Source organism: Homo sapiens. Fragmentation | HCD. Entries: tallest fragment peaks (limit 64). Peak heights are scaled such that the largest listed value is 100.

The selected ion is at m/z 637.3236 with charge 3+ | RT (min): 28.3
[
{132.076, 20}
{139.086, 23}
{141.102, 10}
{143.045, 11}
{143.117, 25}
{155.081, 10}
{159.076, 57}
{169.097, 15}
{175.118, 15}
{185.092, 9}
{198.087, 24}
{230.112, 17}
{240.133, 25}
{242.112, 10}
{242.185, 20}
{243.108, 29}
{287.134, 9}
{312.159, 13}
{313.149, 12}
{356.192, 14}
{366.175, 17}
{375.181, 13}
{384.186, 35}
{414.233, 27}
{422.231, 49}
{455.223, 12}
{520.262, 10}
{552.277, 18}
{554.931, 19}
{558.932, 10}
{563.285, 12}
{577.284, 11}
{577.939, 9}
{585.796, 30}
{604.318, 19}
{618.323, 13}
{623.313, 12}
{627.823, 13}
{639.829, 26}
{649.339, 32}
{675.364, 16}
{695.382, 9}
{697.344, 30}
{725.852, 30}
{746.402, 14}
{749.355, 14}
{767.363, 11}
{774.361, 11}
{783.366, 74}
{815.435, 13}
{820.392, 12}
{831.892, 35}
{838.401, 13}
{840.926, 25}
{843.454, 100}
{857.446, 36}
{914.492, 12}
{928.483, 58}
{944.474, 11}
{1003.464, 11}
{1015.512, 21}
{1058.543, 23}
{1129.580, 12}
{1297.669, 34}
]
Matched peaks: 675.364 y6; 746.402 y7; 843.454 y8; 422.231 y8++; 914.492 y9; 1058.543 y11; 1129.580 y12; 1297.669 y14; 649.339 y14++; 840.926 y19++; 159.076 b2; 230.112 b3; 384.186 b5; 366.175 b5-H2O; 356.192 a5; 240.133 internal AAP; 242.112 internal PGS; 287.134 internal GSAA; 313.149 internal APGS; 455.223 internal PAAGSA
Possible identities:
1) SAAPGSAAPAAGSAPAAAEEKK [0.99]
Modified residues: none
Molecular formula: C80H132N24O30
Precursor mass error: -2.7 ppm
Protein match: Large ribosomal subunit protein P2 (RPLP2, P05387)
Taxon: Homo sapiens
Neutral mass: 1908.949 Da
Order not fixed by the main ion series: S1-A2, P4-G5, S6-A8, P9-A10, G12-S13, A17-K22